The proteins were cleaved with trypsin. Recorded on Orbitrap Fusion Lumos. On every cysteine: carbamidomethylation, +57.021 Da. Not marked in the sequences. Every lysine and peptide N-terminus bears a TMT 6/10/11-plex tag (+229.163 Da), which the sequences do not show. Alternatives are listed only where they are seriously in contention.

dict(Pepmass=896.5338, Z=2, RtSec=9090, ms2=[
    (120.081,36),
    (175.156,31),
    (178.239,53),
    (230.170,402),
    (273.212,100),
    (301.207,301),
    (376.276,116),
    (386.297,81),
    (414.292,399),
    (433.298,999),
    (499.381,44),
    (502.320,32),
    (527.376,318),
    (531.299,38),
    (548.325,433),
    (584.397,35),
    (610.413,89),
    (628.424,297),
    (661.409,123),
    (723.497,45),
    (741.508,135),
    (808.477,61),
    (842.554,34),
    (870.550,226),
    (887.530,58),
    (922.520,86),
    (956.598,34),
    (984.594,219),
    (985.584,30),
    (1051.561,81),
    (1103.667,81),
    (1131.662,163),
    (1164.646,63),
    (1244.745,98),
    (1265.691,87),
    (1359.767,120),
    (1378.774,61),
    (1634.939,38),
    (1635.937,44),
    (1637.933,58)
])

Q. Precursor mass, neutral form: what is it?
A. By the relation M = (m/z − 1.00728) × 2, M is 1791.053 Da.

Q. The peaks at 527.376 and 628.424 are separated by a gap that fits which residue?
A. The residue mass of threonine (T) is 101.048, which matches the gap of 101.048.

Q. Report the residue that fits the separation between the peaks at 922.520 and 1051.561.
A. The difference is 129.041, which corresponds to glutamate (E), residue mass 129.043.

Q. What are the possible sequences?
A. ALLTLENFIN[Deamidated]GK
Assignment confidence: 0.99

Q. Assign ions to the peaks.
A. 433.298 [y2], 548.325 [y3], 230.170 [cleaved tag], 414.292 [b2], 527.376 [b3], 301.207 [b1], 628.424 [b4], 870.550 [b6], 984.594 [b7], 1131.662 [b8], 741.508 [b5], 661.409 [y4], 1359.767 [b10], 376.276 [y1], 273.212 [a1], 1244.745 [b9], 610.413 [b4-H2O], 1265.691 [y9], 922.520 [y6], 1103.667 [a8], 386.297 [a2], 1051.561 [y7], 1164.646 [y8], 1378.774 [y10], 808.477 [y5], 887.530 [prec-H2O(2+)], 723.497 [b5-H2O], 499.381 [a3], 531.299 [y3-NH3], 120.081 [immonium F], 842.554 [a6], 956.598 [a7]

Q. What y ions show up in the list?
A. y1, y2, y3, y4, y5, y6, y7, y8, y9 and y10.

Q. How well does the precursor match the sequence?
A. The m/z should be 896.5347 in theory, so the error is -1.0 ppm.